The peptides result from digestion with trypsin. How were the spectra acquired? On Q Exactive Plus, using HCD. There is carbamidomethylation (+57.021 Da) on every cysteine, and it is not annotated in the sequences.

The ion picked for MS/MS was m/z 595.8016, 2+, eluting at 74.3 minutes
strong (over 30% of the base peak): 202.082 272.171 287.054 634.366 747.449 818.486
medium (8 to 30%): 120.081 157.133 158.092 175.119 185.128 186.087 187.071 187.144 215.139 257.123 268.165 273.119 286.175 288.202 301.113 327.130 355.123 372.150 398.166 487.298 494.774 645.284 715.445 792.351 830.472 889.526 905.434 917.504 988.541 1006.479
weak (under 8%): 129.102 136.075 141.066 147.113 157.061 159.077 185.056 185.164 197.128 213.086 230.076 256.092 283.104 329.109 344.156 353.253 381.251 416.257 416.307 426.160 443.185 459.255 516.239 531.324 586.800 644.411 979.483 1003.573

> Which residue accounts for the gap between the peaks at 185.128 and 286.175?
The gap equals 101.047 and corresponds to threonine (T), which has a residue mass of 101.048.

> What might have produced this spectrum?
ALTLFEEDPR (probable, 90%)

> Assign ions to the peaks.
immonium F at 120.08, a2 at 157.13, y1-NH3 at 158.09, y1 at 175.12, b2 at 185.13, b3-H2O at 268.17, y2 at 272.17, b3 at 286.18, b4-H2O at 381.25, y4 at 516.24, precursor-H2O 2+ at 586.80, y5 at 645.28, y6 at 792.35, y7 at 905.43, y8 at 1006.48